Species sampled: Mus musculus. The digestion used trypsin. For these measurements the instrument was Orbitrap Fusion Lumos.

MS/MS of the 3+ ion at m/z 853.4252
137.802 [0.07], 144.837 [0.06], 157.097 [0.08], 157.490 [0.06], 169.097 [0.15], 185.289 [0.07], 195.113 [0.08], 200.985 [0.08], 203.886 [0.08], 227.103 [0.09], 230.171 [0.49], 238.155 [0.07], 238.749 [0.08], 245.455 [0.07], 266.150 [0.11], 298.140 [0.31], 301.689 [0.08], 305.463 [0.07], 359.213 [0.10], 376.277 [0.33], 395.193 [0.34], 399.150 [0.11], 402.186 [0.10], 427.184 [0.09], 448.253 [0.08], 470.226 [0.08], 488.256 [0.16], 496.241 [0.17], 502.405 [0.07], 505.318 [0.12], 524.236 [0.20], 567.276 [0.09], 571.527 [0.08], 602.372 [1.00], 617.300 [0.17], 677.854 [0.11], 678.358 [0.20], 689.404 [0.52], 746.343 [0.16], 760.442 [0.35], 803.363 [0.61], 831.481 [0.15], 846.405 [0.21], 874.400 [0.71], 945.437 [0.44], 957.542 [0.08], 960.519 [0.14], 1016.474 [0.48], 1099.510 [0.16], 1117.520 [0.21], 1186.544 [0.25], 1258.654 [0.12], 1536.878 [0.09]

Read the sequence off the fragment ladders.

Precursor neutral mass is 2557.254 Da (m/z 853.4252, charge state 3+).

The y series is read from the C-terminus and starts from water plus a proton (19.018):
y1 376.277: +357.259 = K(+229.16)
y2 505.318: +129.041 = E
y3 602.372: +97.054 = P
y4 689.404: +87.032 = S
y5 760.442: +71.038 = A
y6 831.481: +71.039 = A
y7 960.519: +129.038 = E
Between the last y ion and the whole peptide (MH+): 1597.74 = an unassigned stretch

The b ladder begins at 1.007 (a proton) and is read from the N-terminus:
b1 359.213: +358.206 = E with the terminal +229.16
b2 488.256: +129.043 = E
b3 617.300: +129.044 = E
b4 746.343: +129.043 = E
b5 803.363: +57.020 = G
b6 874.400: +71.037 = A
b7 945.437: +71.037 = A
b8 1016.474: +71.037 = A
b9 1117.520: +101.046 = T

b 1117.520 plus y 960.519 differs from the neutral mass plus two protons by 481.23 = an unassigned stretch

Reading, N- to C-terminus: [+229.1629]-EEEEGAAAT{481.23}EAASPEK[+229.1629] (unresolved stretches are given as masses).

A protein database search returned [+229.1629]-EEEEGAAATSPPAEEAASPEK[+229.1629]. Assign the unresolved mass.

Gap 481.23 -> SPPAE (481.217)
Calculated mass 2557.244 Da; observed 2557.254 Da.

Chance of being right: 99%
Assignments: [(169.097, "int PA"), (195.113, "int PP"), (227.103, "int PE"), (230.171, "cleaved tag"), (266.150, "int PPA"), (298.140, "int PAE"), (301.689, "y3^2+"), (359.213, "b1"), (376.277, "y1"), (395.193, "int PPAE"), (427.184, "int PAEE"), (488.256, "b2"), (505.318, "y2"), (524.236, "int PPAEE"), (602.372, "y3"), (617.300, "b3"), (677.854, "y11^2+"), (689.404, "y4"), (746.343, "b4"), (760.442, "y5"), (803.363, "b5"), (831.481, "y6"), (846.405, "a6"), (874.400, "b6"), (945.437, "b7"), (960.519, "y7"), (1016.474, "b8"), (1099.510, "b9-18"), (1117.520, "b9"), (1186.544, "b10-18")]